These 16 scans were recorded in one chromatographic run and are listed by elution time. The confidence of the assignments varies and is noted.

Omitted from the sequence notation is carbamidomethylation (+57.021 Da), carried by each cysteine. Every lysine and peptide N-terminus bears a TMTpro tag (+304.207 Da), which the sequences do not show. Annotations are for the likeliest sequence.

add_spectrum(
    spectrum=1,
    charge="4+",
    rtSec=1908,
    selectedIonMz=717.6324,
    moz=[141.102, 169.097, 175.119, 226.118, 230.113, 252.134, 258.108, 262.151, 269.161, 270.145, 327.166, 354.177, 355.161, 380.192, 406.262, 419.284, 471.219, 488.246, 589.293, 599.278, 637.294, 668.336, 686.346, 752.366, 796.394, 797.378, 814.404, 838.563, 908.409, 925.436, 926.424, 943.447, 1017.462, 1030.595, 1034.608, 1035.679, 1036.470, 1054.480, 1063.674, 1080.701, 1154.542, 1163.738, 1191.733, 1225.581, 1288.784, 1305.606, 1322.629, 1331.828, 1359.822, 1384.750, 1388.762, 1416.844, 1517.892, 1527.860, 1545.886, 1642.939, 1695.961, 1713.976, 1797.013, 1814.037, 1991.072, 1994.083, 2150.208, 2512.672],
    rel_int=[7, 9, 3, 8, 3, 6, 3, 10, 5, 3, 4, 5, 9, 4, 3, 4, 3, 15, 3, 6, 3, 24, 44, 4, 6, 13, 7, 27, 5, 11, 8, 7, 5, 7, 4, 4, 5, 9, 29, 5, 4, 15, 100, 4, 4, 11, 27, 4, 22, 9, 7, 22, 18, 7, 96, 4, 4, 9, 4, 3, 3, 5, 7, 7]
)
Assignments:
  141.102 internal PA-CO
  169.097 internal PA
  175.119 y1
  226.118 internal PQ
  230.113 internal QE-CO
  252.134 internal PAT(-18.01)
  258.108 internal QE
  262.151 y2
  327.166 internal QPT
  354.177 internal PQQ
  355.161 internal EQP
  380.192 internal PAT(-18.01)Q
  406.262 b1
  471.219 y4-NH3
  488.246 y4
  589.293 y5
  637.294 internal PAT(-18.01)QEQ
  668.336 y6-H2O
  686.346 y6
  796.394 y7-H2O
  797.378 y7-NH3
  814.404 y7
  838.563 b2
  925.436 y8-H2O
  926.424 y8-NH3
  943.447 y8
  1035.679 a4
  1054.480 y9-NH3
  1063.674 b4
  1154.542 y10
  1163.738 a5
  1191.733 b5
  1225.581 y11
  1288.784 b6
  1305.606 y12-NH3
  1322.629 y12
  1331.828 a7
  1359.822 b7
  1416.844 b8
  1517.892 a9
  1545.886 b9
  1642.939 b10
  1695.961 b11-H2O
  1713.976 b11
  1797.013 b12
Hits:
1. TKPQQPAGEPAT(-18.01)QEQPTPESR | 85%
Mods: dehydration on T12; Bond coverage: 18 of 20; Residues the ladder does not order: P3-Q4, P18-E19

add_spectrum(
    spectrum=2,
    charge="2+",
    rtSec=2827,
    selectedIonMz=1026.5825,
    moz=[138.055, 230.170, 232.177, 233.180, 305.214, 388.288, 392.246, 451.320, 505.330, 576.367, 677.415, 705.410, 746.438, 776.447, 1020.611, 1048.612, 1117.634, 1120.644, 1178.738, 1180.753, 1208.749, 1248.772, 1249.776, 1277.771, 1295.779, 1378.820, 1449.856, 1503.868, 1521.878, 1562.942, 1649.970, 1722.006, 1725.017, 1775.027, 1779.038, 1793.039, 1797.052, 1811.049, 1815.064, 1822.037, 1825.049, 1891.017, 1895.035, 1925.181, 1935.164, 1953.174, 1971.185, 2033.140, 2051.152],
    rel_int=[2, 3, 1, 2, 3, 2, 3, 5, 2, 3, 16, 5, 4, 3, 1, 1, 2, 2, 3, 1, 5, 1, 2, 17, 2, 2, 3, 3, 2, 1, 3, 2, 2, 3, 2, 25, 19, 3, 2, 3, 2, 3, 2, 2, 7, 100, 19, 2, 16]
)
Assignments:
  305.214 tag ion
  392.246 b1
  451.320 y1
  505.330 b2
  576.367 b3
  677.415 y3
  705.410 b4
  746.438 y4-H3PO4
  776.447 b5
  1178.738 y5-H3PO4
  1180.753 a6
  1208.749 b6
  1249.776 y6-H3PO4
  1277.771 b7-H3PO4
  1378.820 y7-H3PO4
  1449.856 y8-H3PO4
  1503.868 b9-H3PO4
  1562.942 y9-H3PO4
Hits:
1. SLAEAKS(+79.97)PEK | 99%
Mods: phosphorylation on S7; Bond coverage: 8 of 9; Residues the ladder does not order: P8-E9

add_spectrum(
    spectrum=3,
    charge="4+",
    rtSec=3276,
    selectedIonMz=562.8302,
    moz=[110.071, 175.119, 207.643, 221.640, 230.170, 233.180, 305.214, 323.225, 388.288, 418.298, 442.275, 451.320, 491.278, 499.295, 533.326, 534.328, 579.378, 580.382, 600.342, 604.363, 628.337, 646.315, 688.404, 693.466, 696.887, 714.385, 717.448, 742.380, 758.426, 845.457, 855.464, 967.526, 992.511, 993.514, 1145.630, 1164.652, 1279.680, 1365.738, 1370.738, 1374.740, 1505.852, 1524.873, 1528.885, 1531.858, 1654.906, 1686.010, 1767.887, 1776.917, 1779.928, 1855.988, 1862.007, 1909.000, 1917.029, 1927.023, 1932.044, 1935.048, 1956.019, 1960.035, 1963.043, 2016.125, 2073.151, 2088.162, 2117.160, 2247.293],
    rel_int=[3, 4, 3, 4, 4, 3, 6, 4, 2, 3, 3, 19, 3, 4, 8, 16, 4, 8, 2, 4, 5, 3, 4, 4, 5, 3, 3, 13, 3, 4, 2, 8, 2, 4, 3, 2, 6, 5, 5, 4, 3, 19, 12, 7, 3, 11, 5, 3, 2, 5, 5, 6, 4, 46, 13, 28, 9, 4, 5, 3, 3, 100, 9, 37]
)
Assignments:
  305.214 tag ion
  451.320 y1
  491.278 b2
  604.363 b3
  717.448 b4
  1531.858 y8
Hits:
1. EGILPEKAEEAK with a sodium ion in place of a proton (+21.982 Da) (unlocalised) | 40%

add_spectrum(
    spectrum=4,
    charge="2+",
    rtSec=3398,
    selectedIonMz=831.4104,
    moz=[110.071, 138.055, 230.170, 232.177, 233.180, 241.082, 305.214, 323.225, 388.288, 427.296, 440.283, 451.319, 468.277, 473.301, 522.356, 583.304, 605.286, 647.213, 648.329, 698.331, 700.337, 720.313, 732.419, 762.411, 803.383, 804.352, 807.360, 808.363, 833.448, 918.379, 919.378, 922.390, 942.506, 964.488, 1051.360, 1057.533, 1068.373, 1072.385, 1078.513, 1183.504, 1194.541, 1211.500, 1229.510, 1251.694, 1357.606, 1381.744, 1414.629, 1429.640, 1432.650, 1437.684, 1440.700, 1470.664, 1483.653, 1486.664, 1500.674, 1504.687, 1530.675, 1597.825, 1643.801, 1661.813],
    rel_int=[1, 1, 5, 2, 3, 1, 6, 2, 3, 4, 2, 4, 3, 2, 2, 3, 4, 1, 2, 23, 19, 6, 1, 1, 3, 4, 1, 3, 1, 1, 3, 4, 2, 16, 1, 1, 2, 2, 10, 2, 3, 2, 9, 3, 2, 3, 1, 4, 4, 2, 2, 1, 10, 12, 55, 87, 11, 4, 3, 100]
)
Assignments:
  305.214 tag ion
  440.283 a1
  451.319 y1
  468.277 b1
  605.286 b2
  720.313 b3
  922.390 b5
  942.506 y6
  1057.533 y7
  1183.504 a8
  1194.541 y8
  1211.500 b8
  1661.813 prec
Hits:
1. YDDMASAMK + a sodium ion in place of a proton (+21.982 Da) (site open) | 40%

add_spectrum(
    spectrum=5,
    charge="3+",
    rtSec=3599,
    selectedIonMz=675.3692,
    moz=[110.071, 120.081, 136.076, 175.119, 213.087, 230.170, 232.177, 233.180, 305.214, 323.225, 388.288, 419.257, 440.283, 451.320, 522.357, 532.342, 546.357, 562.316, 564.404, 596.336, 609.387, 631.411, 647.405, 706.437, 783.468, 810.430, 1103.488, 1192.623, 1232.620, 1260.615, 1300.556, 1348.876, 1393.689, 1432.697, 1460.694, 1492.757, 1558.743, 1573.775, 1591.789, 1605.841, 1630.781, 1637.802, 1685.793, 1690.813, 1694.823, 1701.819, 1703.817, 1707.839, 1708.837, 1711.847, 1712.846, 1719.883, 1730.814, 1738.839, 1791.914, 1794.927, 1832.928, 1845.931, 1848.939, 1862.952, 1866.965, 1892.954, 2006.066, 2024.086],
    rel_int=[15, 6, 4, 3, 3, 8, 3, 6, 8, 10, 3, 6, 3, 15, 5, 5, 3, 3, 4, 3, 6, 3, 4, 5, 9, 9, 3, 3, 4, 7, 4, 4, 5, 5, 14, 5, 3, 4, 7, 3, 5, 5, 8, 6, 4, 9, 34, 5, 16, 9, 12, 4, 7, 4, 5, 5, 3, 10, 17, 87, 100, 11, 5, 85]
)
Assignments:
  136.076 Y immonium
  305.214 tag ion
  419.257 b1
  451.320 y1
  532.342 b2
  564.404 y2
  631.411 b3
  1232.620 a8
  1260.615 b8
  1393.689 y9
  1432.697 a10
  1460.694 b10
  1492.757 y10
  1573.775 b11
  1605.841 y11
  2024.086 prec
Hits:
1. NIVNNYSEAEIK with a sodium ion in place of a proton (+21.982 Da); the site is not settled | 40%

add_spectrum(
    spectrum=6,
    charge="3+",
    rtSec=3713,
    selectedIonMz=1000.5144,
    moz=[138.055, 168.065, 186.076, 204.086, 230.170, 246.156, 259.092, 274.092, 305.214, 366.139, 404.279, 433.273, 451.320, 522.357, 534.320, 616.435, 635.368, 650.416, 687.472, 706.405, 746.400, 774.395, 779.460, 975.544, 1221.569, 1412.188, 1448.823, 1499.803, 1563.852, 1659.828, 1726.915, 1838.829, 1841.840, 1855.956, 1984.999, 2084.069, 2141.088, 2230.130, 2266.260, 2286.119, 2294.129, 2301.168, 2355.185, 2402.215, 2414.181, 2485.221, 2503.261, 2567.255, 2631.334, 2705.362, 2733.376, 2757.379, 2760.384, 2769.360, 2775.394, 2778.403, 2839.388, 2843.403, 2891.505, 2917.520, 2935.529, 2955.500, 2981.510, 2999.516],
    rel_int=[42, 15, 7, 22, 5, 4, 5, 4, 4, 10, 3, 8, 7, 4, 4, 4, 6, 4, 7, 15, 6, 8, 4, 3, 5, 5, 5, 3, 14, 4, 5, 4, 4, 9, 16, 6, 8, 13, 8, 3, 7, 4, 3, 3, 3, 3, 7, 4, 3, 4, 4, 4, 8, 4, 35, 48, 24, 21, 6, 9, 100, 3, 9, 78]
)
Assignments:
  305.214 tag ion
  433.273 b1
  451.320 y1
  522.357 y2
  534.320 b2
  635.368 b3
  650.416 y3
  706.405 b4
  975.544 b7
  2230.130 y20-CH4SO
  2286.119 b21-CH4SO
  2294.129 y20
  2301.168 y21-CH4SO
  2402.215 y22-CH4SO
  2414.181 b22-CH4SO
  2485.221 b23-CH4SO
  2503.261 y23-CH4SO
  2567.255 y23
  2999.516 prec
Hits:
1. QTTAPATM(+15.99)STAASGTTMGLVEQAK with a sodium ion in place of a proton (+21.982 Da); the site is not settled | 30%
2. QTTAPATMSTAASGTTM(+15.99)GLVEQAK plus a sodium ion in place of a proton (+21.982 Da), site not determined | 10%
The peaks do not settle the modification site.

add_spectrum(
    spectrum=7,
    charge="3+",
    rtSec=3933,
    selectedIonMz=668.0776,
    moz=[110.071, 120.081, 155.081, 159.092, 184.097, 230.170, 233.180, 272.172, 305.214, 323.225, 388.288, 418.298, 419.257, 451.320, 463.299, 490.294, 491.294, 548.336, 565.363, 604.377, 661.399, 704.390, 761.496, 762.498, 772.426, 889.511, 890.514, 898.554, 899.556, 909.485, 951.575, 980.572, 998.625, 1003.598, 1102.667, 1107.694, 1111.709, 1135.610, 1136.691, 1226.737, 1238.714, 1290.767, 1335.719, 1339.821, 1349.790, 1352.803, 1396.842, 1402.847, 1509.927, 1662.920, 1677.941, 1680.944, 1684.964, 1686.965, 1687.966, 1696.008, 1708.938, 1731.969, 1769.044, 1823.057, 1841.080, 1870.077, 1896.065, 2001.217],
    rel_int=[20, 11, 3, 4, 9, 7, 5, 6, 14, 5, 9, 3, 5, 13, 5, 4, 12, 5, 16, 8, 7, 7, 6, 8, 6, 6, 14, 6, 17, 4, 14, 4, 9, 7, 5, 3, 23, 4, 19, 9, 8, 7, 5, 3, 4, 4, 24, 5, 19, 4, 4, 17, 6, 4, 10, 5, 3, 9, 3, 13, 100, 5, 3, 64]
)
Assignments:
  110.071 H immonium
  159.092 W immonium
  272.172 y2
  305.214 tag ion
  463.299 a1
  491.294 b1
  604.377 b2
  661.399 b3
  761.496 y4
  762.498 y4+i
  889.511 b5
  890.514 b5+i
  898.554 y5
  899.556 y5+i
  1238.714 b8
Hits:
1. WIGLDLVHGKPR via the M+3 peak | 90%
Mods: only the fixed ones; Bond coverage: 7 of 11; Residues the ladder does not order: L4-D5, L6-V7, G9-K10, P11-R12

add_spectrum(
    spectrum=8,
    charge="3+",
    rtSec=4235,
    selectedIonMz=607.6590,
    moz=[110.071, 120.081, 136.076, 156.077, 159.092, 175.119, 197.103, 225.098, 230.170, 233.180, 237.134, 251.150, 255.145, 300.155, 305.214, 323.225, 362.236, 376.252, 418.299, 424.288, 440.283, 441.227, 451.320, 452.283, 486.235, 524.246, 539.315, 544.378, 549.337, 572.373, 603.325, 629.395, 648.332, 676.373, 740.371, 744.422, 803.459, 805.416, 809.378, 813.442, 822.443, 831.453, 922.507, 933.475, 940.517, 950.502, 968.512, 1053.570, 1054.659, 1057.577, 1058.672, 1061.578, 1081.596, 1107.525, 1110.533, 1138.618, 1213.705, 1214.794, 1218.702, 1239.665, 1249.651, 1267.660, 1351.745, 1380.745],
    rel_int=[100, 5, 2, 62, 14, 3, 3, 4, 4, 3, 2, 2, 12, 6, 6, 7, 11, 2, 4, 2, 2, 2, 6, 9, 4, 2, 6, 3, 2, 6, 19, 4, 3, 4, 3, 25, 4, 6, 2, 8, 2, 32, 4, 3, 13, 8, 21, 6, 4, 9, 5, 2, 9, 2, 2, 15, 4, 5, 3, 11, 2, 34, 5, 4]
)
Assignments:
  110.071 H immonium
  156.077 y1
  159.092 W immonium
  197.103 internal SH-CO
  225.098 internal SH
  237.134 y2-H2O
  251.150 internal HL
  255.145 y2
  300.155 internal LGE
  305.214 tag ion
  362.236 b1
  441.227 y3
  486.235 internal GEIW
  544.378 a3
  572.373 b3
  629.395 b4
  740.371 y6
  744.422 b5
  803.459 a6
  813.442 b6-H2O
  831.453 b6
  940.517 a7
  950.502 b7-H2O
  968.512 b7
  1081.596 b8
  1138.618 b9
  1239.665 a10
  1249.651 b10-H2O
  1267.660 b10
  1380.745 b11
Hits:
1. GPLGDSHLGEIWVH | 99%
Mods: only the fixed ones; Bond coverage: 12 of 13; Residues the ladder does not order: P2-L3

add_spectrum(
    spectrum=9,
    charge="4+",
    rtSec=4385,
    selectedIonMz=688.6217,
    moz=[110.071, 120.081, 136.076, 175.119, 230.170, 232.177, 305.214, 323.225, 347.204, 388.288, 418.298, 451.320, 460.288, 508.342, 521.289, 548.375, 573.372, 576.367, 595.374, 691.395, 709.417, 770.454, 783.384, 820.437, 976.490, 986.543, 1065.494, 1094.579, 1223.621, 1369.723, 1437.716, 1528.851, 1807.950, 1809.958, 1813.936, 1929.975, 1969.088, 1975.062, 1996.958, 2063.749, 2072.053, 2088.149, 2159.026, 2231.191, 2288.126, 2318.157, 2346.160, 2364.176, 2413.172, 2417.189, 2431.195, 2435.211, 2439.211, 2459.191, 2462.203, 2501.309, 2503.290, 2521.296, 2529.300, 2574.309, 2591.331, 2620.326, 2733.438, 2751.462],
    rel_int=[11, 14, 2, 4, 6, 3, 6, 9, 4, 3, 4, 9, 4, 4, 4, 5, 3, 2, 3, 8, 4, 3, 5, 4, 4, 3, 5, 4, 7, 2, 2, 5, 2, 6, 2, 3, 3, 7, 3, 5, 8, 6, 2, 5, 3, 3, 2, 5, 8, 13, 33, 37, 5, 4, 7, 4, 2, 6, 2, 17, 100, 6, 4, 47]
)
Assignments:
  120.081 F immonium
  136.076 Y immonium
  305.214 tag ion
  451.320 y1
  508.342 y2
  521.289 b2
  595.374 y3
  709.417 y4
  783.384 b4
  1223.621 y8
  1437.716 y10
  1528.851 b8
  1929.975 b11
  1969.088 y12
  2231.191 y14
  2751.462 prec
Hits:
1. TDFDKVVDEYSLNSGK with a sodium ion in place of a proton (+21.982 Da) (unlocalised) | 75%

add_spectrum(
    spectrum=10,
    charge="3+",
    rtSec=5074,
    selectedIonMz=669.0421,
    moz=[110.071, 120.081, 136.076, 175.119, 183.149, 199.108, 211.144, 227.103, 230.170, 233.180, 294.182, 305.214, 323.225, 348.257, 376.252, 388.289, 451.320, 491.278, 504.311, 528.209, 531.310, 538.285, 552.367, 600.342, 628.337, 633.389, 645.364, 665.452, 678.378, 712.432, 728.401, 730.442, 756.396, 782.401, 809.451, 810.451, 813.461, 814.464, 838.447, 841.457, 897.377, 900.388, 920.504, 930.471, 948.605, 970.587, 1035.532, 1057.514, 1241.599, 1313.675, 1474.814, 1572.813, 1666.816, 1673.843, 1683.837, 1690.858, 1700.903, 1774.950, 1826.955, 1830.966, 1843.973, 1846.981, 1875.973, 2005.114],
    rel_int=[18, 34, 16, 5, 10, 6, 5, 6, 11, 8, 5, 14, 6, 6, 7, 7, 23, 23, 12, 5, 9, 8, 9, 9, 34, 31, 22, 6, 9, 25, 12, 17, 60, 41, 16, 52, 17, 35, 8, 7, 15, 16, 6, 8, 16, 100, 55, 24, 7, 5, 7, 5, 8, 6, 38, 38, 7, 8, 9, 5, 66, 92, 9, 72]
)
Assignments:
  120.081 F immonium
  305.214 tag ion
  451.320 y1
  531.310 b2
  552.367 y2
  665.452 y3
  678.378 b3
  920.504 b5
  948.605 y6
  1057.514 b6
  1241.599 b8
  1474.814 y10
  2005.114 prec
Hits:
1. PEFLEDPSVLTK and a sodium ion in place of a proton (+21.982 Da), position not fixed by the fragments | 40%

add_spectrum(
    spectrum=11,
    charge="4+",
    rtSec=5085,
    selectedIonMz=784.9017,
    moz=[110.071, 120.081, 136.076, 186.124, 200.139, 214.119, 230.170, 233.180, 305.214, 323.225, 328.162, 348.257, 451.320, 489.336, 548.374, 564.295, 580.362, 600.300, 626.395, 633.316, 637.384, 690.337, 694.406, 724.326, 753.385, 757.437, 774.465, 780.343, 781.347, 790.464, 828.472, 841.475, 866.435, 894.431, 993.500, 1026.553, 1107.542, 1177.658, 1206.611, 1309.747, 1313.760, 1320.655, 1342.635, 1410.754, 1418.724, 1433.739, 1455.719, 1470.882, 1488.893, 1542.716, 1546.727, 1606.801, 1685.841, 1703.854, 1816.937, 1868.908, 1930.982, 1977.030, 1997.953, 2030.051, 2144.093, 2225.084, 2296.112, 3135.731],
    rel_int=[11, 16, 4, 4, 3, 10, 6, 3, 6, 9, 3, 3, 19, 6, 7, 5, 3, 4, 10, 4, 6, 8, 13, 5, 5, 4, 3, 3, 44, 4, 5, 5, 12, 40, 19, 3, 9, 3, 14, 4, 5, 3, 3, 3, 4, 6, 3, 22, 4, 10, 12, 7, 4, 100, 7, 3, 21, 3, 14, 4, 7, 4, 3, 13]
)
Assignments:
  120.081 F immonium
  186.124 internal VN-CO
  214.119 internal VN
  305.214 tag ion
  328.162 internal NVN
  451.320 y1
  564.295 b3
  580.362 y2
  637.384 y3
  694.406 y4
  724.326 b4
  753.385 y13^2
  781.347 b5
  841.475 y5
  866.435 a6
  894.431 b6
  993.500 b7
  1026.553 y8
  1107.542 b8
  1206.611 b9
  1320.655 b10
  1418.724 y12
  1433.739 b11
  1606.801 y14
  1685.841 y15-H2O
  1703.854 y15
  1816.937 y16
  1930.982 y17
  1997.953 b17
  2030.051 y18
  2144.093 y19
  2225.084 b20
  2296.112 b21
Hits:
1. GSDCGIVNVNIPTSGAEIGGAFGGEK, carrying a sodium ion in place of a proton (+21.982 Da) at an undetermined site | 90%

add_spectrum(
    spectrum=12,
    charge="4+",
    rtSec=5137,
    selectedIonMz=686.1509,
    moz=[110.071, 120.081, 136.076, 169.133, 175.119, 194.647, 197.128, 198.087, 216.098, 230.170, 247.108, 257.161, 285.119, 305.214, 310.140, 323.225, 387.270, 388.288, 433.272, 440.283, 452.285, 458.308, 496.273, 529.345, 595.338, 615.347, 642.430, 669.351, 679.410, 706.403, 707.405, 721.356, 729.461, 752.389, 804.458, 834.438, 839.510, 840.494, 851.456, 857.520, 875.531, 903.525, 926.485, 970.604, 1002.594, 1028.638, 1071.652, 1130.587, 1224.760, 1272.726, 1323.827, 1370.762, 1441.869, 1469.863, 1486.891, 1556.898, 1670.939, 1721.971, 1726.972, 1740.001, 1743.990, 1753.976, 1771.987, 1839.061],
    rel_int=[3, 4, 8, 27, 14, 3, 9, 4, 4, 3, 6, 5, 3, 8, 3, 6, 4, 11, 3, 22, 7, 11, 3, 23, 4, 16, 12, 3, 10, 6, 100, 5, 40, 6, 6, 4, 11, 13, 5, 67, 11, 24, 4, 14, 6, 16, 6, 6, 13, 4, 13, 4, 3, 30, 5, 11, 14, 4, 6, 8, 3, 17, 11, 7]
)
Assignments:
  136.076 Y immonium
  169.133 internal PV-CO
  175.119 y1
  197.128 internal PV
  198.087 internal QS-H2O
  216.098 internal QS
  257.161 y2-NH3
  305.214 tag ion
  387.270 y3
  433.272 b1
  458.308 y4
  529.345 y5
  642.430 y6
  729.461 y7
  839.510 y8-H2O
  840.494 y8-NH3
  857.520 y8
  970.604 y9
  1028.638 b3
  1071.652 y10
  1224.760 b5
  1323.827 b6
  1469.863 b7-NH3
  1486.891 b7
  1556.898 b8-NH3
  1670.939 b9
  1743.990 a10
  1753.976 b10-H2O
  1771.987 b10
Hits:
1. QYKPVVYSN(-17.03)TIQSLAAIVR | 70%

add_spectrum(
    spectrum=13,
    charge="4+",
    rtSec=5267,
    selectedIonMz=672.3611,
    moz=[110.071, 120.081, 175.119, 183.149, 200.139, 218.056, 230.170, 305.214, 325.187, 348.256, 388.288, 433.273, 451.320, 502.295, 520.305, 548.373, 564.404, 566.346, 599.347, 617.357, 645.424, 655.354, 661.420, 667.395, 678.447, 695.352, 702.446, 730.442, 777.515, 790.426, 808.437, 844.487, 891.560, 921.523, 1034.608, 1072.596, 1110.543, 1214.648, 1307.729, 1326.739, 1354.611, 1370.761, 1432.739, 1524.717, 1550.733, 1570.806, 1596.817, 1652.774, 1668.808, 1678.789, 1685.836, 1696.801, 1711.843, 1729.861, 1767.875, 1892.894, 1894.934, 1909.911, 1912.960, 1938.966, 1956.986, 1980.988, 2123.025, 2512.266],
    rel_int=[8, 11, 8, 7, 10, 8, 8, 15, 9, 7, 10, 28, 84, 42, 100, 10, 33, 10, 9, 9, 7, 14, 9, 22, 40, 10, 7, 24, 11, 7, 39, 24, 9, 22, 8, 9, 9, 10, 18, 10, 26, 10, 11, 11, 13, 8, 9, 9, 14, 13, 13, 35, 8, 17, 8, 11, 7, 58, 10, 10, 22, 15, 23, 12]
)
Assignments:
  305.214 tag ion
  325.187 internal PIN
  433.273 b1
  451.320 y1
  502.295 b2-H2O
  520.305 b2
  564.404 y2
  599.347 b3-H2O
  617.357 b3
  661.420 y3-NH3
  678.447 y3
  702.446 a4
  730.442 b4
  777.515 y4
  844.487 b5
  891.560 y5
  1072.596 b7
  1354.611 b9
  1550.733 b11-H2O
  1596.817 y11-H2O
  1668.808 a12
  1678.789 b12-H2O
  1696.801 b12
  1711.843 y12-H2O
  1729.861 y12
  1892.894 b14-NH3
  1909.911 b14
  1938.966 y14-H2O
  1956.986 y14
  2123.025 b16
Hits:
1. QSPINIDEDLTQVNVNLK plus a calcium ion in place of two protons (+37.947 Da), site not determined | 90%

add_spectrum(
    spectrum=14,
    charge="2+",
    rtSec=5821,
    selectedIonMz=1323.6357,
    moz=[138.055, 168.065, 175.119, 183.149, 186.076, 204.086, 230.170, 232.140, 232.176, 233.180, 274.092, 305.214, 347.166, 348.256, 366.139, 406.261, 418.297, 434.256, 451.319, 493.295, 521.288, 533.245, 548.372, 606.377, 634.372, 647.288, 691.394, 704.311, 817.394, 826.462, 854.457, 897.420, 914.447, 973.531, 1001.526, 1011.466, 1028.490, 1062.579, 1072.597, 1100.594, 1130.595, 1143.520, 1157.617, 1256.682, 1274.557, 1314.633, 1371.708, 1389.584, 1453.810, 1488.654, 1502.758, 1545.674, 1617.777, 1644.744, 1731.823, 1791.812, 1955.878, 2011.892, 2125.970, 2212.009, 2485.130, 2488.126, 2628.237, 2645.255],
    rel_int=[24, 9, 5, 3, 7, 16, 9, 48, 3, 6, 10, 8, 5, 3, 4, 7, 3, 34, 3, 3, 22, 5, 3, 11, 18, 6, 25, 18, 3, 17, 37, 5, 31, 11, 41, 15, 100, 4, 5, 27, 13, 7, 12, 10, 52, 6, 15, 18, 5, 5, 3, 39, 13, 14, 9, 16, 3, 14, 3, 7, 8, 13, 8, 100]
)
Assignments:
  175.119 y1
  232.140 y2
  305.214 tag ion
  347.166 y3
  406.261 a1
  434.256 b1
  493.295 a2
  521.288 b2
  533.245 y4
  606.377 a3
  634.372 b3
  647.288 y5
  691.394 b4
  704.311 y6
  817.394 y7
  826.462 a5
  854.457 b5
  897.420 y8-NH3
  914.447 y8
  973.531 a6
  1001.526 b6
  1011.466 y9-NH3
  1028.490 y9
  1072.597 a7
  1100.594 b7
  1143.520 y10
  1157.617 b8
  1256.682 b9
  1274.557 y11
  1371.708 b10
  1389.584 y12
  1488.654 y13
  1502.758 b11
  1545.674 y14
  1617.777 b12
  1644.744 y15
  1731.823 b13
  1791.812 y16
  2011.892 y18
  2212.009 y20
  2645.255 prec
Hits:
1. ESLGYFVGVDMDNPIGNWDGR via the M+1 peak | 99%
Mods: only the fixed ones; Bond coverage: 20 of 20; Residues the ladder does not order: none

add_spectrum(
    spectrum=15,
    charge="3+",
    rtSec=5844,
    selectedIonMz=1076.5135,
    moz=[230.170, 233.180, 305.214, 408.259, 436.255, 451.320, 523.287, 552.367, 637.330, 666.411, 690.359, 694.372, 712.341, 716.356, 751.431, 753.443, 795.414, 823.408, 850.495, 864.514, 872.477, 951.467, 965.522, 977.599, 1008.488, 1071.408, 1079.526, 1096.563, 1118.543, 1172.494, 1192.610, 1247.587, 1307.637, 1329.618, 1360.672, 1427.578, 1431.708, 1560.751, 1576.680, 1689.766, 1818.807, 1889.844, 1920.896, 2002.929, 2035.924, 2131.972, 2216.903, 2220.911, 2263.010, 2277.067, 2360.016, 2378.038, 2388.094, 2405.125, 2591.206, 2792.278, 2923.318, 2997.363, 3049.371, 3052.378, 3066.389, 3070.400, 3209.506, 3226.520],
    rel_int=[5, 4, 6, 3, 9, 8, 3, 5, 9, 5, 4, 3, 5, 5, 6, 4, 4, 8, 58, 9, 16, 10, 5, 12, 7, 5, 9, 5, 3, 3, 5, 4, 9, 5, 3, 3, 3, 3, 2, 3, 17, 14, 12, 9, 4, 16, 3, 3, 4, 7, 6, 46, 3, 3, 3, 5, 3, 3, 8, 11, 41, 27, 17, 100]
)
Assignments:
  305.214 tag ion
  408.259 a1
  436.255 b1
  451.320 y1
  523.287 b2
  552.367 y2
  637.330 b3
  666.411 y3
  716.356 y10^2
  753.443 y4
  795.414 a4
  823.408 b4
  850.495 y5
  951.467 b5
  965.522 y6
  1008.488 b6
  1079.526 b7
  1096.563 y7
  1192.610 b8
  1247.587 y8
  1307.637 b9
  1360.672 y9
  1431.708 y10
  1560.751 y11
  1920.896 y14
  2035.924 y15
  2131.972 b16
  2263.010 b17
  2277.067 y18
  2360.016 b18-H2O
  2378.038 b18
  2388.094 y19-NH3
  2405.125 y19
  2591.206 y20
  2792.278 y22
Hits:
1. MSNWQGAIDSCLEALEMDPSNTK with a sodium ion in place of a proton (+21.982 Da); the site is not settled | 90%

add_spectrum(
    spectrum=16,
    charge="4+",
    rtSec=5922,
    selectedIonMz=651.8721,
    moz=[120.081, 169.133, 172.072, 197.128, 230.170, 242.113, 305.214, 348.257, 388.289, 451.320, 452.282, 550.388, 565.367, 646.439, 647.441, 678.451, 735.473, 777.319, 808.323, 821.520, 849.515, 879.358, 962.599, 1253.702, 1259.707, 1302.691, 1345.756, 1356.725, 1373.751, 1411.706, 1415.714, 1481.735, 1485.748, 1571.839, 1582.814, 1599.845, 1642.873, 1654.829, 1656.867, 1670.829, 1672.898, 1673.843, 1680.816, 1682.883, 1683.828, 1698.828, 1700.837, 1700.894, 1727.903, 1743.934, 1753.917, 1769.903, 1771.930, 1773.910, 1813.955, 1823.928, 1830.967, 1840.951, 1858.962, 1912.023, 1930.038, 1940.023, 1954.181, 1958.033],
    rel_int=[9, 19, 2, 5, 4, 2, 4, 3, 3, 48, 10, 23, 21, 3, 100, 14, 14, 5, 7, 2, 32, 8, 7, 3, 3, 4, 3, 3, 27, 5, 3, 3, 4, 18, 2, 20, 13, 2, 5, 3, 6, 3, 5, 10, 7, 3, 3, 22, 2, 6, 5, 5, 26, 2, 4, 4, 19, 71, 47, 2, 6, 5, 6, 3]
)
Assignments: -
Hits: not identified

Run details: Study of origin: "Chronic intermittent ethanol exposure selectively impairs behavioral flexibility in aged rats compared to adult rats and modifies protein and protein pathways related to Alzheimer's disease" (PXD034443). The sample under study is from Rattus norvegicus. Young adult (8 weeks) and aged (70 weeks) rats received ethanol or water by gavage every other day ten times, then were tested for spatial memory and behavioral flexibility. Hippocampal proteomes and phosphoproteomes were compared between ethanol- and water-treated rats within each age group using TMTpro multiplexing, with one plex per age group fractionated into many runs. Protein cleavage by trypsin. These spectra were measured on Q Exactive HF.